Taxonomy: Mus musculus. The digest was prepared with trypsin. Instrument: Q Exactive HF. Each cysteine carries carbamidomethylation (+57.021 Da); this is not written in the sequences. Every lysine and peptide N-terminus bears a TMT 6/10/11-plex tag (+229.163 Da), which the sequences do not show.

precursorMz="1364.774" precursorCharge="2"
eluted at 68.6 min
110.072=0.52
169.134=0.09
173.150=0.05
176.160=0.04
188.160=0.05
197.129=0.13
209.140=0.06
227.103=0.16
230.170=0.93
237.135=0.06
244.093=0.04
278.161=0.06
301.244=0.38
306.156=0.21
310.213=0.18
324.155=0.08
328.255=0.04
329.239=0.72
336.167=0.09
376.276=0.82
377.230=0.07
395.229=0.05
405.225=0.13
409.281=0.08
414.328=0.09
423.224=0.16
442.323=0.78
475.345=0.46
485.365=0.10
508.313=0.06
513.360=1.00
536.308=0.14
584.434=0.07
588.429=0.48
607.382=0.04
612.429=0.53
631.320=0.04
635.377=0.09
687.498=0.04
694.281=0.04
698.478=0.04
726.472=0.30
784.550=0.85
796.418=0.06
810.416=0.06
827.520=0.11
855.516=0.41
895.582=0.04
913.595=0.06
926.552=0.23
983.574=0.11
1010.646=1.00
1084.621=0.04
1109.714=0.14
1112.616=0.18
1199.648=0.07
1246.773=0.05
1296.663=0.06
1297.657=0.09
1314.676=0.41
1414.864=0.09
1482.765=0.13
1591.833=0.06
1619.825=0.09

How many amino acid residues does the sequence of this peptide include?
Length: 22 residues.

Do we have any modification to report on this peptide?
None to report.

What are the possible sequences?
VLAVNEAGESDPAHVPEPVLVK
ID confidence: very strong
Could also be: nothing close

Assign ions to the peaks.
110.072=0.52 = imm(H)
169.134=0.09 = internal-VP-CO
173.150=0.05 = none
176.160=0.04 = none
188.160=0.05 = none
197.129=0.13 = internal-VP
209.140=0.06 = internal-HV-CO
227.103=0.16 = internal-PE
230.170=0.93 = whole tag
237.135=0.06 = internal-HV
244.093=0.04 = internal-NE
278.161=0.06 = none
301.244=0.38 = a(1)
306.156=0.21 = internal-PAH
310.213=0.18 = internal-PVL
324.155=0.08 = internal-PEP
328.255=0.04 = none
329.239=0.72 = b(1)
336.167=0.09 = none
376.276=0.82 = y(1)
377.230=0.07 = none
395.229=0.05 = none
405.225=0.13 = internal-PAHV
409.281=0.08 = internal-PVLV
414.328=0.09 = a(2)
423.224=0.16 = internal-VPEP
442.323=0.78 = b(2)
475.345=0.46 = y(2)
485.365=0.10 = a(3)
508.313=0.06 = none
513.360=1.00 = b(3)
536.308=0.14 = internal-PEPVL
584.434=0.07 = a(4)
588.429=0.48 = y(3)
607.382=0.04 = none
612.429=0.53 = b(4)
631.320=0.04 = internal-PAHVPE
635.377=0.09 = internal-PEPVLV
687.498=0.04 = y(4)
694.281=0.04 = none
698.478=0.04 = a(5)
726.472=0.30 = b(5)
784.550=0.85 = y(5)
796.418=0.06 = none
810.416=0.06 = b(14)++
827.520=0.11 = a(6)
855.516=0.41 = b(6)
895.582=0.04 = y(6)-H2O
913.595=0.06 = y(6)
926.552=0.23 = b(7)
983.574=0.11 = b(8)
1010.646=1.00 = y(7)
1084.621=0.04 = a(9)
1109.714=0.14 = y(8)
1112.616=0.18 = b(9)
1199.648=0.07 = b(10)
1246.773=0.05 = y(9)
1296.663=0.06 = b(11)-H2O
1297.657=0.09 = b(11)-NH3
1314.676=0.41 = b(11)
1414.864=0.09 = y(11)
1482.765=0.13 = b(13)
1591.833=0.06 = a(14)
1619.825=0.09 = b(14)